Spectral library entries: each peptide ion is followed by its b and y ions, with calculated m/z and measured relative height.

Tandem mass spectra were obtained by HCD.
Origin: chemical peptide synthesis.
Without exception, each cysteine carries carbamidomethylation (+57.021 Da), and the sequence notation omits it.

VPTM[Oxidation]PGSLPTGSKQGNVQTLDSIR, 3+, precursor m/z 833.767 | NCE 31
175.119|84 y1, 197.128|90 b2, 288.203|16 y2, 298.176|104 b3, 375.235|218 y3, 445.212|218 b4
490.262|69 y4, 603.346|49 y5, 615.826|19 y11^2+, 679.873|63 y12^2+, 699.358|46 b14^2+, 704.394|130 y6
723.389|27 y13^2+, 727.869|18 b15^2+, 751.900|41 y14^2+, 784.891|28 b16^2+, 799.402|115 b8, 802.424|40 y15^2+
832.452|239 y7, 834.425|401 b17^2+, 850.950|500 y16^2+, 896.455|16 b9, 898.454|10 b18^2+, 907.492|67 y17^2+
931.521|105 y8, 951.008|39 y18^2+, 979.519|85 y19^2+, 997.502|31 b10, 1028.045|999 y20^2+, 1045.564|70 y9
1054.524|17 b11, 1063.033|11 b21^2+, 1101.563|36 y21^2+, 1102.585|269 y10, 1141.556|20 b12, 1152.087|82 y22^2+
1200.613|21 y23^2+, 1230.644|177 y11, 1358.739|29 y12, 1445.771|14 y13, 1502.792|22 y14, 1603.840|13 y15
1700.893|57 y16

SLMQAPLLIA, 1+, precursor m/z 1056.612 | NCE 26
332.164|109 b3, 460.222|379 b4, 526.360|999 y5, 531.260|903 b5, 597.397|231 y6, 741.396|337 b7
854.480|616 b8, 967.565|500 b9

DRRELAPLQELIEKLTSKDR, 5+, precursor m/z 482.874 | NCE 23
175.119|63 y1, 360.537|223 b9^3+, 363.880|84 y9^3+, 371.204|220 b6^2+, 401.575|181 y10^3+, 403.551|213 b10^3+
419.730|56 b7^2+, 424.253|50 y7^2+, 476.272|999 b8^2+, 488.775|343 y8^2+, 540.301|448 b9^2+, 545.317|916 y9^2+
601.859|483 y10^2+, 602.348|202 b15^3+, 604.823|767 b10^2+, 661.365|199 b11^2+, 666.380|552 y11^2+, 730.409|56 y12^2+

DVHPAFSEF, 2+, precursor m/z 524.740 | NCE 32
166.086|999 y1, 352.162|570 b3, 520.251|135 b5, 667.320|183 b6, 754.352|149 b7, 883.394|195 b8

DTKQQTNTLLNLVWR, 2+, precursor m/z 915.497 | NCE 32
175.119|500 y1, 217.082|62 b2, 345.177|321 b3, 361.198|734 y2, 460.267|560 y3, 473.235|705 b4
573.351|295 y4, 601.294|297 b5, 687.394|631 y5, 702.342|108 b6, 800.478|724 y6, 807.460|618 y13^2+
816.385|50 b7, 857.984|434 y14^2+, 913.562|475 y7, 917.432|35 b8, 1014.609|490 y8, 1030.516|55 b9
1128.652|699 y9, 1229.700|999 y10, 1257.643|34 b11, 1357.759|779 y11, 1469.796|65 b13, 1485.817|290 y12

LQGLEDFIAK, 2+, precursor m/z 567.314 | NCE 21
147.113|64 y1, 218.150|67 y2, 242.150|602 b2, 299.171|63 b3, 412.255|44 b4, 510.772|229 y9^2+
541.298|67 b5, 593.329|58 y5, 722.372|176 y6, 892.477|999 y8, 916.477|48 b8, 1020.536|51 y9

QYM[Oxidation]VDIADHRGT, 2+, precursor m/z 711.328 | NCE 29
292.129|179 b2, 328.659|7 y6^2+, 333.188|102 y3, 385.201|42 y7^2+, 439.165|166 b3, 442.715|54 y8^2+
470.247|999 y4, 492.249|75 y9^2+, 538.233|41 b4, 565.767|168 y10^2+, 585.274|241 y5, 623.288|18 b10^2+
647.298|123 y11^2+, 651.798|23 b11^2+, 653.260|44 b5, 656.311|586 y6, 766.344|19 b6, 769.395|419 y7
837.381|12 b7, 884.422|603 y8, 952.408|15 b8, 983.490|353 y9, 1089.467|8 b9, 1130.526|200 y10
1293.589|14 y11

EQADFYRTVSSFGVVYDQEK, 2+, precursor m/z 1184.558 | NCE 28
147.113|62 y1, 276.155|98 y2, 404.214|721 y3, 519.241|554 y4, 682.304|999 y5, 781.373|651 y6
937.463|322 y8, 962.976|800 y16^2+, 1011.453|133 b8, 1110.521|640 b9, 1111.505|354 b19^2+, 1120.037|130 y19^2+
1258.595|145 y11, 1587.744|108 b14, 1686.812|158 b15

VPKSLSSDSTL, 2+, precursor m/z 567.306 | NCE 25
132.102|367 y1, 197.128|100 b2, 233.150|525 y2, 320.182|108 y3, 325.223|78 b3, 407.719|77 b8^2+
412.255|23 b4, 435.209|25 y4, 451.235|95 b9^2+, 501.759|404 b10^2+, 517.772|999 y10^2+, 522.241|63 y5
525.340|155 b5, 609.273|108 y6, 612.372|121 b6, 699.404|89 b7, 809.389|68 y8, 814.430|349 b8
901.463|588 b9, 937.484|172 y9, 1002.510|468 b10, 1034.536|331 y10

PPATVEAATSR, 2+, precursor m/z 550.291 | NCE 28
175.119|58 y1, 195.113|51 b2, 266.150|76 b3, 367.196|70 y7^2+, 367.198|70 b4, 434.236|36 y4
466.266|51 b5, 501.764|999 y10^2+, 505.273|119 y5, 595.309|78 b6, 634.315|152 y6, 666.346|38 b7
733.384|96 y7, 834.432|167 y8, 838.430|26 b9, 905.469|159 y9, 1002.521|237 y10

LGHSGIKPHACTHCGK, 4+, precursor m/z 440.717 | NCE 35
147.113|190 y1, 171.113|137 b2, 204.134|331 y2, 308.172|317 b3, 324.138|159 y8^3+, 356.488|521 y9^3+
364.165|605 y3, 395.204|218 b4, 417.173|216 y7^2+, 452.225|358 b5, 484.899|363 y13^3+, 485.703|742 y8^2+
501.224|240 y4, 530.586|388 y14^3+, 534.229|999 y9^2+, 549.593|470 y15^3+, 565.309|143 b6, 598.277|201 y10^2+
683.329|212 y12^2+, 726.845|535 y13^2+, 762.302|312 y6, 833.339|556 y7, 970.398|135 y8, 1067.451|262 y9

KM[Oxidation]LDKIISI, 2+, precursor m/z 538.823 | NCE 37
132.102|340 y1, 219.134|999 y2, 276.138|130 b2, 316.675|11 b5^2+, 332.218|79 y3, 373.217|151 b6^2+
389.222|84 b3, 429.760|82 b7^2+, 473.276|17 b8^2+, 504.249|313 b4, 573.397|26 y5, 632.344|397 b5
688.424|40 y6, 745.428|321 b6, 801.508|34 y7, 858.512|68 b7, 945.544|15 b8, 948.543|35 y8

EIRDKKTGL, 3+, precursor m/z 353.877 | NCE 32
132.102|999 y1, 189.123|346 y2, 399.235|293 b3, 409.248|776 y7^2+, 418.266|513 y4, 464.764|515 b8^2+
465.790|509 y8^2+, 642.357|197 b5

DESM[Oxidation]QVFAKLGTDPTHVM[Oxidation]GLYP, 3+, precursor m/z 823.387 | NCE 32
116.071|999 y1, 245.077|99 b2, 279.134|250 y2, 332.109|43 b3, 479.144|29 b4, 607.203|79 b5
706.271|74 b6, 853.340|15 b7, 936.943|17 b17^2+, 1030.503|26 y9, 1038.972|36 b19^2+, 1095.514|16 b20^2+
1165.556|18 b10